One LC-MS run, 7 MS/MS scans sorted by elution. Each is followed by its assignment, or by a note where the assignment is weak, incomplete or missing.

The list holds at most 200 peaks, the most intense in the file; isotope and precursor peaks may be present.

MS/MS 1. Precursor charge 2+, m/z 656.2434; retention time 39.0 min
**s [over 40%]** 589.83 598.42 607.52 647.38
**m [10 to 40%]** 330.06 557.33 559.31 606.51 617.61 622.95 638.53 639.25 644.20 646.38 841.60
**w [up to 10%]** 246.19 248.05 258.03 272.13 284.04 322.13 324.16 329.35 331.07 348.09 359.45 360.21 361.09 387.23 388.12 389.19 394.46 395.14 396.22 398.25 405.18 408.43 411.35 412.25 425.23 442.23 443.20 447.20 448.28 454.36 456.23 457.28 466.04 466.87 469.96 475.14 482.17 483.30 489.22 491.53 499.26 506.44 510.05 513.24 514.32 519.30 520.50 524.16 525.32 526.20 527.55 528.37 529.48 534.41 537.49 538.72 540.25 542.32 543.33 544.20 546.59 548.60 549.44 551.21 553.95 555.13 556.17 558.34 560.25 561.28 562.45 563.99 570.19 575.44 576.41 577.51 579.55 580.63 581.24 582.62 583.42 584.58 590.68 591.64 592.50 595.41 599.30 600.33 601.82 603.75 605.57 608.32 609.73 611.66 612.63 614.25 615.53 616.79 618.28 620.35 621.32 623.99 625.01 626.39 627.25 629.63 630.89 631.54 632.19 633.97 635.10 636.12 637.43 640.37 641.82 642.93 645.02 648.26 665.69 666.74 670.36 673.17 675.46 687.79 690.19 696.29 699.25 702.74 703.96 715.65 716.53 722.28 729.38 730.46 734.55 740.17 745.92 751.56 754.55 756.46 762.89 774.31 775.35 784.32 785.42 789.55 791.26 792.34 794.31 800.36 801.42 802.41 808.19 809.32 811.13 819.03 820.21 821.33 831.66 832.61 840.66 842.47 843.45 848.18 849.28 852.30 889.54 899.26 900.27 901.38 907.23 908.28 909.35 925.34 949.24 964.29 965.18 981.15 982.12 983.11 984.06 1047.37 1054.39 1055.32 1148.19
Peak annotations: 248.05 -> y2 +TK; 395.14 -> y3 +M(ox); 524.16 -> y4 +E; 820.21 -> y6 +S(ph)E; 907.23 -> y7 +S; 1054.39 -> y8 +F; 527.55 -> y8²⁺; 405.18 -> b3 +QEF; 388.12 -> b3-NH3; 475.14 -> b4-NH3; 900.27 -> b7-NH3; 607.52 -> precursor-H3PO4²⁺; 647.38 -> precursor-H2O²⁺; 389.19 -> b3-NH3 iso1; 396.22 -> y3 iso1; 525.32 -> y4 iso1; 821.33 -> y6 iso1; 901.38 -> b7-NH3 iso1; 1055.32 -> y8 iso1
Candidates: {"QEFSS(ph)EEM(ox)TK": 0.95, "QEFS(ph)SEEM(ox)TK": 0.05}
PTMs: phosphorylation on S5 and oxidation on M8 | Formula: C50H79N12O25PS | Monoisotopic mass: 1310.4738 Da | Measured neutral mass: 1310.472 Da

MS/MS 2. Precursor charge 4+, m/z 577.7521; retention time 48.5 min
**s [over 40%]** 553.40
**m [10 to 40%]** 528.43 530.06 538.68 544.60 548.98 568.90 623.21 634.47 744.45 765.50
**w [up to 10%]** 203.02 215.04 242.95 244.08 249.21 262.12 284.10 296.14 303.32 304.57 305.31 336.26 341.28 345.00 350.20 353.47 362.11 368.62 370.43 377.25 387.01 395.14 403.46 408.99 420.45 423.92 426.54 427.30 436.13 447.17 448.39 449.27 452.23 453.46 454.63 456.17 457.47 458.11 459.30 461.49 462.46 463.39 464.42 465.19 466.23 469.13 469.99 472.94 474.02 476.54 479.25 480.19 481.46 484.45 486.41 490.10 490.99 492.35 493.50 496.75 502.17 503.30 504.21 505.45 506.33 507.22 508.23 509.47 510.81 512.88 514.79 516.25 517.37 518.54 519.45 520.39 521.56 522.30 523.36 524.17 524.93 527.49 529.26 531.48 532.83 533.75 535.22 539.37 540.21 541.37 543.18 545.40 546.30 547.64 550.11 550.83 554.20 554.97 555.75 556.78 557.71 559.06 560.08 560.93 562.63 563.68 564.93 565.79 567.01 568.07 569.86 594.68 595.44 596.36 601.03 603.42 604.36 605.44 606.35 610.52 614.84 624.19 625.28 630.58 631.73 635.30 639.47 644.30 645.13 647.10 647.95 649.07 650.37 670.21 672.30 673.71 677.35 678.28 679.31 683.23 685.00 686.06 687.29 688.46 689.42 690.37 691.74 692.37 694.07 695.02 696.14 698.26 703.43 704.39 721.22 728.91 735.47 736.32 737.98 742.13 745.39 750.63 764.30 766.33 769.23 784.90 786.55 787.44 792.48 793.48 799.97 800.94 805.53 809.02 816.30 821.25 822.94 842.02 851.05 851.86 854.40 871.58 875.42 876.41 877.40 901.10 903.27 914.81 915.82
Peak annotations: 508.23 -> y4; 623.21 -> y5 +D; 793.48 -> y13²⁺; 851.05 -> y14²⁺ +D; 480.19 -> b4; 539.37 -> b9²⁺; 703.43 -> b12²⁺ +AEQ; 744.45 -> y13-H3PO4²⁺; 737.98 -> b13-H3PO4²⁺; 530.06 -> b14-H3PO4³⁺ or b9-H2O²⁺; 553.40 -> precursor-H3PO4⁴⁺; 624.19 -> y5 iso1
Candidates: {"HLTQQDTRPAEQS(ph)LDMDDK": 0.98}
PTMs: phosphorylation on S13 | Formula: C90H147N28O39PS | Monoisotopic mass: 2306.9839 Da | Source protein: Band 4.1-like protein 1 (Epb41l1, Q9Z2H5) | Measured neutral mass: 2306.979 Da

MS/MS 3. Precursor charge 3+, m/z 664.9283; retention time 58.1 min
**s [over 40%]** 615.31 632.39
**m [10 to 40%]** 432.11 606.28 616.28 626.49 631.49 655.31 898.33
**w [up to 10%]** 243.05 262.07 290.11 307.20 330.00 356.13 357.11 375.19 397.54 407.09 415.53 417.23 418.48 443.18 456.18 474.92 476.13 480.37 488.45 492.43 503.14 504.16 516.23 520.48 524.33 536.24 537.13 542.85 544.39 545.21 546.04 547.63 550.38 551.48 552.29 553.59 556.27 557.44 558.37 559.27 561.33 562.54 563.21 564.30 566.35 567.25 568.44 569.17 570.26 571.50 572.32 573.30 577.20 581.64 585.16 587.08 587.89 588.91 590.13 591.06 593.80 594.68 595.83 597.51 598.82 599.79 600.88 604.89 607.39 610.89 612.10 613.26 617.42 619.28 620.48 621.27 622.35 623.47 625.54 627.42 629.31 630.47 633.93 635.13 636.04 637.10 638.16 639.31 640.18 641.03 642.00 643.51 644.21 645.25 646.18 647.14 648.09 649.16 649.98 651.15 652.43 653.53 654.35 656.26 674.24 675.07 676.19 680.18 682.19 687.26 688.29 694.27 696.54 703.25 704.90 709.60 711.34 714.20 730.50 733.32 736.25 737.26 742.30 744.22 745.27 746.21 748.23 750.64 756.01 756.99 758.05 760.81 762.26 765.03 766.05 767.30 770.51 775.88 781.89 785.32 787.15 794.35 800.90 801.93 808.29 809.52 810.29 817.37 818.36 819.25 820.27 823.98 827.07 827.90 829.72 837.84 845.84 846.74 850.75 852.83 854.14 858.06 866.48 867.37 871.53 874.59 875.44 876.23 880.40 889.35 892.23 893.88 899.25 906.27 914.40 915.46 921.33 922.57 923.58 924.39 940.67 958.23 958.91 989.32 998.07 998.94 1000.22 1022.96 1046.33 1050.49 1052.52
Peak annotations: 375.19 -> y3 +LDK; 504.16 -> y4 +E; 570.26 -> y9²⁺; 653.53 -> y10²⁺ +S(ph); 711.34 -> y11²⁺ +D; 775.88 -> y12²⁺ +E; 819.25 -> y13²⁺ +S; 243.05 -> b2 +LE; 687.26 -> b6; 615.31 -> y5-NH3; 616.28 -> y5-NH3 iso1; 688.29 -> b6 iso1
Candidates: {"LELSEDS(ph)PNS(ph)EQELDK": 0.98}
PTMs: phosphorylation on S7 and phosphorylation on S10 | Formula: C75H123N19O40P2 | Monoisotopic mass: 1991.7650 Da | Measured neutral mass: 1991.763 Da

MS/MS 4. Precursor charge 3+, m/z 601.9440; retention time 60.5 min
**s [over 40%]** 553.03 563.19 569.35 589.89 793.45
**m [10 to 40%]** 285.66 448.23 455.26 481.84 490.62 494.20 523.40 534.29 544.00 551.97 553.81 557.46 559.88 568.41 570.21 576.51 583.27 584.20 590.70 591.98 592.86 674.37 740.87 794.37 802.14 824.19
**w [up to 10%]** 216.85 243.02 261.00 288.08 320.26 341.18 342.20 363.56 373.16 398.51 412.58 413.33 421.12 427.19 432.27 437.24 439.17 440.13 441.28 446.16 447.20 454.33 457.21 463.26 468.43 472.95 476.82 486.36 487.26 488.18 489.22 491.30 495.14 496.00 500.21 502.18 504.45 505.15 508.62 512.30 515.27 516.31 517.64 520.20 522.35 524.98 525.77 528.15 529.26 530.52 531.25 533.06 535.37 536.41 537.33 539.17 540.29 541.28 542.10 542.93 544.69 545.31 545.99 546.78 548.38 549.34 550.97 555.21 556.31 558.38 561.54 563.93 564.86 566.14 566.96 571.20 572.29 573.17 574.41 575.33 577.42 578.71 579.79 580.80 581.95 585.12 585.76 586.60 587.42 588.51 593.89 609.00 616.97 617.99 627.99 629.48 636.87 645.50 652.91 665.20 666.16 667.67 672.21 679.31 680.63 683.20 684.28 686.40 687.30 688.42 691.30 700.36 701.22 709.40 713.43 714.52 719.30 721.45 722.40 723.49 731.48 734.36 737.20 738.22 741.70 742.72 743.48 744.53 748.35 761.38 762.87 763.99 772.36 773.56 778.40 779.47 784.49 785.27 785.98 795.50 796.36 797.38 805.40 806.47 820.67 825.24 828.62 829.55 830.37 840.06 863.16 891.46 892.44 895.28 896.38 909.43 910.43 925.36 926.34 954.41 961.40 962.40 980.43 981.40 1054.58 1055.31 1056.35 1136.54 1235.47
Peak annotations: 261.00 -> y2 +NK; 285.66 -> y5²⁺ +PPD; 737.20 -> y6 +S(ph); 824.19 -> y7 +S; 895.28 -> y8 +A; 448.23 -> y8²⁺; 674.37 -> y12²⁺; 802.14 -> y15²⁺ +GPT; 457.21 -> b5; 683.20 -> b7 +PE; 796.36 -> b8 +L; 909.43 -> b9 +L; 980.43 -> b10 +A; 490.62 -> b10²⁺; 534.29 -> b11²⁺ +S; 481.84 -> b10-H2O²⁺; 455.26 -> b9²⁺ or y4-H2O; 569.35 -> precursor-H3PO4³⁺; 684.28 -> b7 iso1; 738.22 -> y6 iso1; 825.24 -> y7 iso1; 896.38 -> y8 iso1; 981.40 -> b10 iso1
Candidates: {"SNGPTPELLASS(ph)PPDNK": 0.95}
PTMs: phosphorylation on S12 | Formula: C73H119N20O31P | Monoisotopic mass: 1802.8088 Da | Source protein: FERM, ARHGEF and pleckstrin domain-containing protein 1 (Farp1, F8VPU2) | Measured neutral mass: 1802.810 Da

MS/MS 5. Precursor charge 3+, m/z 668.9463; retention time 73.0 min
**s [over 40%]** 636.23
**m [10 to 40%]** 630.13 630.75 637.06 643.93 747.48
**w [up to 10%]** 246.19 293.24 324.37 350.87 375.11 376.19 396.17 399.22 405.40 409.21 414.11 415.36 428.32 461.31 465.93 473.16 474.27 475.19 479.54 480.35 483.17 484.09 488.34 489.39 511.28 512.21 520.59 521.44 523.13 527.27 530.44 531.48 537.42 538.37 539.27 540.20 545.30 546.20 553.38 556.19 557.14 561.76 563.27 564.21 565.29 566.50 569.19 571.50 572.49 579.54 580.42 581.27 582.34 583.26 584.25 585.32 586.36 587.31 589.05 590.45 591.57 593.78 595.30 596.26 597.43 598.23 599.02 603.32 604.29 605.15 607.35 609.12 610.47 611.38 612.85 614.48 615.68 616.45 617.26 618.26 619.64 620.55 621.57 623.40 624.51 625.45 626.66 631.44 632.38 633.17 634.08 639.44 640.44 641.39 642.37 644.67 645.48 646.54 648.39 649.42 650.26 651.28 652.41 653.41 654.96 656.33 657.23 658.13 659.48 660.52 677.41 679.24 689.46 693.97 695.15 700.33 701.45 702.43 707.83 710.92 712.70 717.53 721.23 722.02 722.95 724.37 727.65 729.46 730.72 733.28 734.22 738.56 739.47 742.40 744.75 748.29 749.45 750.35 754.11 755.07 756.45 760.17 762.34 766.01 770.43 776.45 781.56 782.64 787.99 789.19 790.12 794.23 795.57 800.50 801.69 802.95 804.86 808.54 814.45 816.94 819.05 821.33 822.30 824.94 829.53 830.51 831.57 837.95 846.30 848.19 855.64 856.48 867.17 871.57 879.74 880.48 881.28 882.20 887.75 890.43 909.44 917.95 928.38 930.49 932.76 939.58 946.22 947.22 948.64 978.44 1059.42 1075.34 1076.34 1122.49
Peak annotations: 375.11 -> y3 +EAR; 585.32 -> y5 +PL; 700.33 -> y6 +D; 829.53 -> y7 +E; 930.49 -> y8 +T; 530.44 -> y9²⁺ +E; 747.48 -> y13²⁺; 512.21 -> b5; 654.96 -> y12-H2O²⁺; 414.11 -> b5-H3PO4; 581.27 -> b6-H3PO4; 489.39 -> b10-H3PO4²⁺; 831.57 -> b16-H3PO4²⁺; 636.23 -> precursor-H3PO4³⁺; 376.19 -> y3 iso1; 582.34 -> b6-H3PO4 iso1; 586.36 -> y5 iso1; 701.45 -> y6 iso1; 830.51 -> y7 iso1
Candidates: {"S(ph)SGSLS(ph)PGLETEDPLEAR": 0.50, "SS(ph)GSLS(ph)PGLETEDPLEAR": 0.30, "SSGS(ph)LS(ph)PGLETEDPLEAR": 0.15}
Source protein: 182 kDa tankyrase-1-binding protein (Tnks1bp1, P58871) | Measured neutral mass: 2003.817 Da

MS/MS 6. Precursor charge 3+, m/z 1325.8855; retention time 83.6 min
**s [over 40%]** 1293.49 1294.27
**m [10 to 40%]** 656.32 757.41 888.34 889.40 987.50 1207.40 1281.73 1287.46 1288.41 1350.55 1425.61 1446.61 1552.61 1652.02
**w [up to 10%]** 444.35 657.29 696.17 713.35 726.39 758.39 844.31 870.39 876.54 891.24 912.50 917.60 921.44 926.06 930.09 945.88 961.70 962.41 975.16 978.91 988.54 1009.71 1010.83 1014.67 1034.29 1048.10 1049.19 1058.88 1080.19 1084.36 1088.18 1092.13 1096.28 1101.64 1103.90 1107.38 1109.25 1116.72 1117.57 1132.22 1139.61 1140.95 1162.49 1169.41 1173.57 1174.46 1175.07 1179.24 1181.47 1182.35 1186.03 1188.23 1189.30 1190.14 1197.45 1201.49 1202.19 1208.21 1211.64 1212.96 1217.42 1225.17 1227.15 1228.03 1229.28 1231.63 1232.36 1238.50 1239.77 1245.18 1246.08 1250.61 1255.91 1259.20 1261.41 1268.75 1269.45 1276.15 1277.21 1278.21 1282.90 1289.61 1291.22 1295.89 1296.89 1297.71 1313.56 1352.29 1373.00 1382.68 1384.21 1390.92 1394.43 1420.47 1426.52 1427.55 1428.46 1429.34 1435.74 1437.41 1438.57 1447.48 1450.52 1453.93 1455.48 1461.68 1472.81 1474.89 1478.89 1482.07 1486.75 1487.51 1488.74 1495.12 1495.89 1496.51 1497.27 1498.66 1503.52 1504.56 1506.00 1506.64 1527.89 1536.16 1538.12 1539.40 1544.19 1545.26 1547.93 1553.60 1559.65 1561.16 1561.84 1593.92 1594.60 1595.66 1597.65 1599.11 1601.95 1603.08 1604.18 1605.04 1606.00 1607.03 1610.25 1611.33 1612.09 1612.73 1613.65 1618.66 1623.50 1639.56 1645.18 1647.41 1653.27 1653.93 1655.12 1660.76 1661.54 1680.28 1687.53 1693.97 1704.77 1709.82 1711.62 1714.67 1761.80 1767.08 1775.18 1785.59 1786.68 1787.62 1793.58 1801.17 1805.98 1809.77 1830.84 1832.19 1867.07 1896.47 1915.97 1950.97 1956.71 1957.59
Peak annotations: 444.35 -> y4; 656.32 -> y6 +PD; 757.41 -> y7 +T; 888.34 -> y8 +M; 987.50 -> y9 +V; 1287.46 -> y12 +GNE; 1618.66 -> y15 +DSE; 1605.04 -> y28²⁺; 1181.47 -> b10; 1425.61 -> b12 +MI; 1597.65 -> b14 +GD; 1956.71 -> b17 +DED; 1495.12 -> b26²⁺; 1231.63 -> b22-H3PO4²⁺; 1561.16 -> b28-H3PO4²⁺; 1830.84 -> b33-H3PO4²⁺; 1652.02 -> b29-NH3²⁺ or b29-H2O²⁺; 1293.49 -> precursor-H3PO4³⁺; 657.29 -> y6 iso1; 758.39 -> y7 iso1; 889.40 -> y8 iso1; 988.54 -> y9 iso1; 1288.41 -> y12 iso1; 1426.52 -> b12 iso1; 1957.59 -> b17 iso1
Candidates: {"IDEPNTPYHNMIGDDEDAYS(ph)DSEGNEVMTPDILAK": 0.70, "IDEPNTPYHNMIGDDEDAYSDS(ph)EGNEVMTPDILAK": 0.20, "IDEPNT(ph)PYHNMIGDDEDAYSDSEGNEVMTPDILAK": 0.05}
Measured neutral mass: 3974.635 Da

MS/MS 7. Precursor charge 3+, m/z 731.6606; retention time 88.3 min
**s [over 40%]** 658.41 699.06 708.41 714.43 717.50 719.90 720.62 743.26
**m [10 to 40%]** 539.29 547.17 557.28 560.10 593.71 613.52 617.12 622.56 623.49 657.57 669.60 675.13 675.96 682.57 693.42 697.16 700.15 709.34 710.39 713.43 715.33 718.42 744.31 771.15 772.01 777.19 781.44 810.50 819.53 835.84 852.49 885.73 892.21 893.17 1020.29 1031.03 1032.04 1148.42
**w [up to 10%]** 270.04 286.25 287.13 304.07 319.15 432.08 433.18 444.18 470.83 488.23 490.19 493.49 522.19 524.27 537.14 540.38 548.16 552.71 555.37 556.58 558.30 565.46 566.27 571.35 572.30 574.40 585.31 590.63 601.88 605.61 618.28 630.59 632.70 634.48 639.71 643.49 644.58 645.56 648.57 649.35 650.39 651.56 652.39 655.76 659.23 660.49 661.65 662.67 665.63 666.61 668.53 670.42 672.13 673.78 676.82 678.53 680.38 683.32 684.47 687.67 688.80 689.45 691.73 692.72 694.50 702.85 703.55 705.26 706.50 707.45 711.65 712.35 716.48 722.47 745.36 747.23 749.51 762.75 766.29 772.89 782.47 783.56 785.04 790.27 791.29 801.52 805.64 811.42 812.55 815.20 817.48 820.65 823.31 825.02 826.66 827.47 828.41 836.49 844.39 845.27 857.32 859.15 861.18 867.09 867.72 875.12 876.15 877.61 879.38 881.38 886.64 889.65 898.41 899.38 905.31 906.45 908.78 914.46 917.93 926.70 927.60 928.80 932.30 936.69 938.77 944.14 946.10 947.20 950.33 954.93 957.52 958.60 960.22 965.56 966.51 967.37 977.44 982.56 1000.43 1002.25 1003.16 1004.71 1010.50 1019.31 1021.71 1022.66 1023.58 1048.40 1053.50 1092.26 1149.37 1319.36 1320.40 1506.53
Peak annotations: 571.35 -> y5; 658.41 -> y6 +S; 593.71 -> y11²⁺; 622.56 -> y12²⁺ +G; 714.43 -> y14²⁺ +LA; 771.15 -> y15²⁺ +L; 766.29 -> b7; 879.38 -> b8 +L; 555.37 -> b6-H3PO4; 781.44 -> b8-H3PO4; 852.49 -> b9-H3PO4; 1023.58 -> b12-H3PO4; 835.84 -> y16²⁺ or y17-H3PO4²⁺; 699.06 -> precursor-H3PO4³⁺; 659.23 -> y6 iso1; 782.47 -> b8-H3PO4 iso1
Candidates: {"SGS(ph)IVELLAGGGS(ph)SC(cam)SPVLSR": 0.20, "SGS(ph)IVELLAGGGSS(ph)C(cam)SPVLSR": 0.20, "S(ph)GSIVELLAGGGS(ph)SC(cam)SPVLSR": 0.15, "S(ph)GSIVELLAGGGSS(ph)C(cam)SPVLSR": 0.10, "something unlisted": 0.35}
Measured neutral mass: 2191.960 Da

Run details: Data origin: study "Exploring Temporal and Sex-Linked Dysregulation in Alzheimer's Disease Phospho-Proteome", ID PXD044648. The sample derives from Mus musculus. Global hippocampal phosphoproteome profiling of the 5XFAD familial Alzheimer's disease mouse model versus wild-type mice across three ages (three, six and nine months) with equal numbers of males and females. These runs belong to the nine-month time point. Recorded for this sample: material: hippocampus; time: 9 months of age; extract: TiO2-enriched phosphopeptides. For digestion, trypsin was used. MS instrument: LTQ Orbitrap Elite | fragmentation: CID. Fragment tolerance: 0.5 m/z.